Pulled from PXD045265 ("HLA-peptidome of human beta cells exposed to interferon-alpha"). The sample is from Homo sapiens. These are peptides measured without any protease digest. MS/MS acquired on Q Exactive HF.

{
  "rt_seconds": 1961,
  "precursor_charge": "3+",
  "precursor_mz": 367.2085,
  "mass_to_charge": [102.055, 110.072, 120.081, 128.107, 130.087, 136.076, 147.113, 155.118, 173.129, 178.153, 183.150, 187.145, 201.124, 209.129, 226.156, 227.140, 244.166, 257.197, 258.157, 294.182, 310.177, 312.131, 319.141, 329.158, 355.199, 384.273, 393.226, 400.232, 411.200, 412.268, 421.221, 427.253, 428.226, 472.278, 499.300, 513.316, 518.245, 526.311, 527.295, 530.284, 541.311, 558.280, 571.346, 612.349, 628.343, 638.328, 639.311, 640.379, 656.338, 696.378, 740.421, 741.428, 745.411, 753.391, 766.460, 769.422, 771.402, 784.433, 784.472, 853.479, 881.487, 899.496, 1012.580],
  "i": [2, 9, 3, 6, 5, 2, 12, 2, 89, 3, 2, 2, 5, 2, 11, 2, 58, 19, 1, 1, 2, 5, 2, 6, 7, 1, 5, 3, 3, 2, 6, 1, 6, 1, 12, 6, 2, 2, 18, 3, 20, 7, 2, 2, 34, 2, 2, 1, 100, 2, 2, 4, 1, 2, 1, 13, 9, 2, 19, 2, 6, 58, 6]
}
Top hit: SIDGRVVEPK
Confidence: confident, 99%
Other possibilities: none
Elemental formula: C47H82N14O16 | Cleavages seen: 7 of 9 | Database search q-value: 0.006 | Protein match: Heterogeneous nuclear ribonucleoproteins A2/B1 (HNRNPA2B1, P22626) | Observed mass: 1098.604 Da
Assigned peaks: 173.129 [a2+], 244.166 [y2+], 899.496 [y8+], 628.343 [b6+], 784.472 [y7+], 147.113 [y1+], 226.156 [y2-H2O+], 355.199 [y3-H2O+], 428.226 [int DGRV], 329.158 [int DGR], 1012.580 [y9+], 881.487 [y8-H2O+], 201.124 [b2+], 130.087 [y1-NH3+], 227.140 [y2-NH3+], 102.055 [Imm-E], 412.268 [int GRVV], 571.346 [y5+], 472.278 [y4+], 766.460 [y7-H2O+]